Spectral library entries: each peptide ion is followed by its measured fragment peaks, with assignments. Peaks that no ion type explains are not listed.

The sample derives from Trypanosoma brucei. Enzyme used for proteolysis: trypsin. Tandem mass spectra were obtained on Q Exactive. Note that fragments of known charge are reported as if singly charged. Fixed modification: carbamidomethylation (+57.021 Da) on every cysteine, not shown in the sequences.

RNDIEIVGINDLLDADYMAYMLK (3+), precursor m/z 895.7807
(129.102 25) (y1-H2O)
(136.076 26) (imm(Y))
(147.113 18) (y1)
(260.198 15) (y2)
(343.161 19) (int. NDI)
(366.147 7) (int. YMA)
(391.238 22) (y3)
(400.183 25) (int. GIND)
(449.245 16) (b8(2+))
(499.254 22) (b4)
(554.300 30) (y4)
(620.319 16) (b11(2+))
(628.307 54) (b5)
(741.390 80) (b6)
(756.384 35) (y6)
(812.467 12) (a7)
(840.457 98) (b7)
(897.480 100) (b8)
(919.440 19) (y7)
(1010.553 29) (b9)
(1105.501 17) (y9)
(1124.595 8) (b10)
(1220.542 34) (y10)
(1239.645 32) (b11)
(1333.603 25) (y11)
ID confidence: confident